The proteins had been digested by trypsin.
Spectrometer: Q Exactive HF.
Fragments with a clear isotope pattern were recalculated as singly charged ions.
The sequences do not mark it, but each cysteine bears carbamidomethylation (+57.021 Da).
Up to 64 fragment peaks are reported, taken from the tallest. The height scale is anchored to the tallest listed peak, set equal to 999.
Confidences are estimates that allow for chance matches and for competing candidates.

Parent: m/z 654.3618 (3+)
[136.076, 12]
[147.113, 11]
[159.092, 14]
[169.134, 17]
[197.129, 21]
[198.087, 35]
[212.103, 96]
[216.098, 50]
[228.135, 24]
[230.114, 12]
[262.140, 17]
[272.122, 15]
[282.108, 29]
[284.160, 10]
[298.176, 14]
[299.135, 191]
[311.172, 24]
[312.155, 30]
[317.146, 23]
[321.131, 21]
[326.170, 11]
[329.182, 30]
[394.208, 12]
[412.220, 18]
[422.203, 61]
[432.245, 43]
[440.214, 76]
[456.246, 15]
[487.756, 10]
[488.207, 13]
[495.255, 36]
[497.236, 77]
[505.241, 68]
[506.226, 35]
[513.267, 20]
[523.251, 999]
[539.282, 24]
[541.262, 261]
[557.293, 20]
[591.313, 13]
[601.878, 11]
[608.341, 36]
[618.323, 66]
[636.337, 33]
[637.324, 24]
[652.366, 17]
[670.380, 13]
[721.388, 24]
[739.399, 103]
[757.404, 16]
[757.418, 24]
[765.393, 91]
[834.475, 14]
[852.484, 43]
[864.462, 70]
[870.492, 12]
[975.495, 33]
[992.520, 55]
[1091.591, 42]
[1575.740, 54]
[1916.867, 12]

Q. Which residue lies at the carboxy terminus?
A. The residue is lysine (K).

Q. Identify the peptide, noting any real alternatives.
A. PVTSATLSIVQVFWGLDK
Match confidence: 99%

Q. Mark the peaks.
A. 739.399: b8-H2O+ | 765.393: y6+ | 864.462: y7+ | 618.323: y5+ | 992.520: y8+ | 852.484: b9-H2O+ | 432.245: y4+ | 1091.591: y9+ | 975.495: y8-NH3+ | 539.282: b6-H2O+ | 197.129: b2+ | 557.293: b6+ | 262.140: y2+ | 169.134: a2+ | 652.366: b7-H2O+ | 757.404: b8+ | 456.246: b5+ | 298.176: b3+ | 159.092: imm W | 670.380: b7+ | 870.492: b9+ | 147.113: y1+ | 487.756: y8-H2O++

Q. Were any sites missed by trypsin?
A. Missed cleavages: none.

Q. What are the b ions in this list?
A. b2, b3, b5, b6, b7, b8 and b9.

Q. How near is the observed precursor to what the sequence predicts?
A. The error is -1.7 ppm, given a calculated m/z of 654.3629.